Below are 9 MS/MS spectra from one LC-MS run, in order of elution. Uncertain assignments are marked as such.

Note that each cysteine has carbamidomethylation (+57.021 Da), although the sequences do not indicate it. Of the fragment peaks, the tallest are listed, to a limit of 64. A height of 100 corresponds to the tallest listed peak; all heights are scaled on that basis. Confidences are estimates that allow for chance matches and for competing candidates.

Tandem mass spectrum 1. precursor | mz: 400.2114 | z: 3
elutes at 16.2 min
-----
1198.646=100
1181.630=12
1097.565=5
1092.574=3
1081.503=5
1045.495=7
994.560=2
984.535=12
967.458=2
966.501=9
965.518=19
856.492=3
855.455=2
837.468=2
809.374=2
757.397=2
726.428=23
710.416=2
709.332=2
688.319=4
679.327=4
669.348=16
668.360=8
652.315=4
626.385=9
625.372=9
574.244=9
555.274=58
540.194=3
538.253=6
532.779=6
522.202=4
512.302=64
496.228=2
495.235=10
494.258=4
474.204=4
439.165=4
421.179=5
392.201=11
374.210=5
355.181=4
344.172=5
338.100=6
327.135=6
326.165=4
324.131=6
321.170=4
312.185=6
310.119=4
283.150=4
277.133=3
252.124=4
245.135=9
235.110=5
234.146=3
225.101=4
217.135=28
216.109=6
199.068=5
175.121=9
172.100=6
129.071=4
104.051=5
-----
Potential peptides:
1. TNQETIISHR, probability 98%
Protein: Low-density lipoprotein receptor-related protein 2 (Lrp2, A2ARV4) | Residues: 3261-3270
Interpreted peaks:
- 512.302: y4
- 726.428: y6
- 965.518: y8-H2O
- 574.244: b5
- 625.372: y5
- 966.501: y8-NH3
- 175.121: y1
- 327.135: b3-NH3
- 1097.565: y9
- 199.068: b2-NH3
- 855.455: y7
- 837.468: y7-H2O

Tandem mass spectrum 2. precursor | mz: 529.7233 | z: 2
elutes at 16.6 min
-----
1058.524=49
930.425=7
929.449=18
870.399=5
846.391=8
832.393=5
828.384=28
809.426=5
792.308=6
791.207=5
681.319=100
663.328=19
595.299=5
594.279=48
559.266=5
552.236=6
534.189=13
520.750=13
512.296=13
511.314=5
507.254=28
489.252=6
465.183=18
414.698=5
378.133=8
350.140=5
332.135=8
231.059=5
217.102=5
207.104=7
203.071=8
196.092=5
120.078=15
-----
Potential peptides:
1. DDFSSGTSSR, probability 90%
Protein: Glycerol-3-phosphate dehydrogenase, mitochondrial (Gpd2, Q64521) | Residues: 101-110
Interpreted peaks:
- 681.319: y7
- 594.279: y6
- 507.254: y5
- 828.384: y8
- 120.078: Imm-F
- 534.189: b5-H2O
- 378.133: b3
- 414.698: y8 2+
- 231.059: b2
- 350.140: a3

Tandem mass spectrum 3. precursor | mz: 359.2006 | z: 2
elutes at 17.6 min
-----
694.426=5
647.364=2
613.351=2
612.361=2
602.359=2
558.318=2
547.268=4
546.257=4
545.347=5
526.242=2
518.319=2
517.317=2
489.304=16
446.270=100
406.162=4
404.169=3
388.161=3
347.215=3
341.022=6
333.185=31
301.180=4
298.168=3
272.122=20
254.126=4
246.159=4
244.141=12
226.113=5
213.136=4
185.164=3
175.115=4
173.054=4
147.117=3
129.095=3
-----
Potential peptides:
1. DGVISAR, probability 99%
Protein: Proline dehydrogenase 1, mitochondrial (Prodh, Q9WU79) | Residues: 191-197
Interpreted peaks:
- 446.270: y4
- 333.185: y3
- 272.122: b3
- 545.347: y5
- 246.159: y2
- 175.115: y1
- 173.054: b2
- 602.359: y6

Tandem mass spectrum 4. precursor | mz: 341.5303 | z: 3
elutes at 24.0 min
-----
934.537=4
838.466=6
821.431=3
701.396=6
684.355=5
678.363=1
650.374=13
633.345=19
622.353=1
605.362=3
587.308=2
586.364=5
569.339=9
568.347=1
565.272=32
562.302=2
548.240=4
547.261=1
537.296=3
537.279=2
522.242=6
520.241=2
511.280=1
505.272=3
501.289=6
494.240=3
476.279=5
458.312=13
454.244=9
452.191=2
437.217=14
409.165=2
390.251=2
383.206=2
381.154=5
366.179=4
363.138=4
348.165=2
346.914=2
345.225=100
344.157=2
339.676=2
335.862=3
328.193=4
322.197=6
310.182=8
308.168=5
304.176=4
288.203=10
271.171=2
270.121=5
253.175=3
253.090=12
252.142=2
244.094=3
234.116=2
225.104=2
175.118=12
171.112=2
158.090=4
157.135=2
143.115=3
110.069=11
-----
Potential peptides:
1. ALHDQLGLR, probability 99%
Protein: Long-chain fatty acid transport protein 2 (Slc27a2, O35488) | Residues: 94-102
Interpreted peaks:
- 345.225: y3
- 565.272: b5
- 437.217: b4
- 458.312: y4
- 175.118: y1
- 110.069: Imm-H
- 288.203: y2
- 569.339: y5-NH3
- 838.466: y7
- 701.396: y6
- 684.355: y6-NH3
- 476.279: y8 2+
- 381.154: internal-HDQ
- 586.364: y5
- 304.176: b3-H2O
- 328.193: y3-NH3
- 548.240: b5-NH3
- 366.179: internal-LHD
- 158.090: y1-NH3
- 494.240: internal-LHDQ
- 821.431: y7-NH3
- 244.094: internal-DQ
- 157.135: a2
- 171.112: internal-LG
- 339.676: b6 2+
- 537.279: a5
- 547.261: b5-H2O
- 678.363: b6

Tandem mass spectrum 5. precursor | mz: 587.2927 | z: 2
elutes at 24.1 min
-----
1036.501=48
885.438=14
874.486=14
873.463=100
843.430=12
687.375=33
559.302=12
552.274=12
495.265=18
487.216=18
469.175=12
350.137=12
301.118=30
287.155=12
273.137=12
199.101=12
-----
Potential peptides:
1. HYWVPTSQR, probability 90%
Protein: Acyl-coenzyme A thioesterase 8 (Acot8, P58137) | Residues: 46-54
Interpreted peaks:
- 873.463: y7
- 1036.501: y8
- 687.375: y6
- 487.216: b3
- 273.137: a2

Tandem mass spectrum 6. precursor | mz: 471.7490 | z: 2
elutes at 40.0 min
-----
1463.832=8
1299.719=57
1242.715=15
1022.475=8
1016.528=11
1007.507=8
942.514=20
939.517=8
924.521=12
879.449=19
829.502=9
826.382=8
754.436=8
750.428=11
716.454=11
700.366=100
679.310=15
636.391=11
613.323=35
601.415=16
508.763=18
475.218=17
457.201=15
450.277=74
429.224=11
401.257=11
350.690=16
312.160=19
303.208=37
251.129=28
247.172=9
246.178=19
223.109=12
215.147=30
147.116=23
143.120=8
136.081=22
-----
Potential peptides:
1. EISYFGVK, probability 50%
2. ELSYFGVK, probability 50%
These differ only by I and L, which have the same mass.
Interpreted peaks (first sequence):
- 700.366: y6
- 450.277: y4
- 303.208: y3
- 613.323: y5
- 246.178: y2
- 312.160: b3-H2O
- 475.218: b4-H2O
- 350.690: y6 2+
- 679.310: b6-H2O

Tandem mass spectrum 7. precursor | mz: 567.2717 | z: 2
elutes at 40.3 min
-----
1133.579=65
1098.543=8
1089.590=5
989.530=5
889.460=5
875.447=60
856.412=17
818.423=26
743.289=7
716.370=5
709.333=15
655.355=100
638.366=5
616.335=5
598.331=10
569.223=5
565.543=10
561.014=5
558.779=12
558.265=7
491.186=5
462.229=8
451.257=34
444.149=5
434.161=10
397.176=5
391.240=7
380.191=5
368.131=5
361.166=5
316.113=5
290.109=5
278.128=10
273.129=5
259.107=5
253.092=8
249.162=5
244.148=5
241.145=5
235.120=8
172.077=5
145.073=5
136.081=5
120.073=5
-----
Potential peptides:
1. GSNGYGFYLR, probability 90%
Protein: Na(+)/H(+) exchange regulatory cofactor NHE-RF3 (Pdzk1, Q9JIL4) | Residues: 249-258
Interpreted peaks:
- 655.355: y5
- 875.447: y7
- 818.423: y6
- 598.331: y4
- 558.265: precursor-H2O 2+
- 259.107: b3

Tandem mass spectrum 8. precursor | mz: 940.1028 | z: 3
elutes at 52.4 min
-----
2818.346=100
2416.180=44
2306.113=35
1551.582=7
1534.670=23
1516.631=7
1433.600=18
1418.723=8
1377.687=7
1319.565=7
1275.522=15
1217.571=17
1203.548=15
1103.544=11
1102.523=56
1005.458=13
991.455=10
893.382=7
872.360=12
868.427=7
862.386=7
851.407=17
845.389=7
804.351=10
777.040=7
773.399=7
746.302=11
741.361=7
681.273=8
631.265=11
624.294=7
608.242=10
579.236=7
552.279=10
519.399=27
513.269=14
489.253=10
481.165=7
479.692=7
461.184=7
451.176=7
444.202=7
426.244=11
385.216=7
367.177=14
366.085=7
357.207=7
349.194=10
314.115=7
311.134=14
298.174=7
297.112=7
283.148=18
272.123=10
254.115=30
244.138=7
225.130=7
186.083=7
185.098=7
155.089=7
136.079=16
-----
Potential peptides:
1. SPSIQGQFYYITDDTPHQSYDDLK, probability 90%
Interpreted peaks:
- 1102.523: y9
- 254.115: b3-H2O
- 1534.670: y13
- 1433.600: y12
- 136.079: Imm-Y
- 1203.548: y10
- 513.269: b5
- 1005.458: y8
- 991.455: b9-NH3
- 552.279: b6-H2O
- 272.123: b3
- 298.174: internal-PSI
- 357.207: y3-H2O
- 385.216: b4
- 1516.631: y13-H2O

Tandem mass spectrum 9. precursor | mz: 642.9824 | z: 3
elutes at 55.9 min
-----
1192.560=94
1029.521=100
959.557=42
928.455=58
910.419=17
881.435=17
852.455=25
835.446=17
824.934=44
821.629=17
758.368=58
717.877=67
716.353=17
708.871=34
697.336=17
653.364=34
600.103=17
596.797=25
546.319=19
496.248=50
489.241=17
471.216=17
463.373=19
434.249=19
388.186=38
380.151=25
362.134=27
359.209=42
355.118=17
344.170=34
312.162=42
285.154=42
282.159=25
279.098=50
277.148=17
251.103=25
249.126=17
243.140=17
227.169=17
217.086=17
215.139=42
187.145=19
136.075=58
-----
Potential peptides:
1. YDTLEIYTGLDFHSPR, probability 90%
Protein: Cubilin (Cubn, Q9JLB4) | Residues: 1446-1461
Interpreted peaks:
- 1029.521: y9
- 1192.560: y10
- 136.075: Imm-Y
- 758.368: y6
- 928.455: y8
- 279.098: b2
- 824.934: y14 2+
- 359.209: y3
- 362.134: b3-H2O
- 380.151: b3
- 596.797: y10 2+
- 251.103: a2
- 217.086: internal-DT

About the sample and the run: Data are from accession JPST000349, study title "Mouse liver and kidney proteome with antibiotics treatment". Derived from Mus musculus. The study asks how dysbiosis (altered gut flora, for example after antibiotic treatment) changes protein levels in mouse liver and kidney, focusing on drug-metabolizing enzymes and transporters relevant to pharmacokinetics. Digested with trypsin. Tandem mass spectra were obtained on TripleTOF 5600.